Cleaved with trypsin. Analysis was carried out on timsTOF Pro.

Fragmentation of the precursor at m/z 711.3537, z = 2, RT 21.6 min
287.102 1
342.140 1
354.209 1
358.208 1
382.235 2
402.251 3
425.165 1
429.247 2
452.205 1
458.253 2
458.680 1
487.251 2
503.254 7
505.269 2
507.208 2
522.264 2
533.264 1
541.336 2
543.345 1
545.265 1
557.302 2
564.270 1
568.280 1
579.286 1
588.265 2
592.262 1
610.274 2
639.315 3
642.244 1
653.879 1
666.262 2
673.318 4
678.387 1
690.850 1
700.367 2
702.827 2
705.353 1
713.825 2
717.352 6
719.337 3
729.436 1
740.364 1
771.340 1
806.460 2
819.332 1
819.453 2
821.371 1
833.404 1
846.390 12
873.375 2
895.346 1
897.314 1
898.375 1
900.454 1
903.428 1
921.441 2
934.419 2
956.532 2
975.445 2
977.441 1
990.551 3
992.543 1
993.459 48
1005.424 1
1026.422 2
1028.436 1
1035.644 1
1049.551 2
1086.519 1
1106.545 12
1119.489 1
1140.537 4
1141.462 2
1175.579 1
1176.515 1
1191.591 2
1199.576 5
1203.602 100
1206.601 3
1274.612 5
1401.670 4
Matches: {"FAPIFEDVAQER": "firm"}
Elemental formula: C65H96N16O20
Calculated mass: 1420.6987 Da
Cleavages seen: 7 of 11
Precursor neutral mass: 1420.693 Da
Fragment matches: 358.208 = PIF internal, 429.247 = b4, 487.251 = PIFE internal, 503.254 = y4, 545.265 = y9-17^2+, 702.827 = precursor-17^2+, 705.353 = b6, 717.352 = y6, 846.390 = y7, 975.445 = y8-18, 993.459 = y8, 1106.545 = y9, 1203.602 = y10, 1274.612 = y11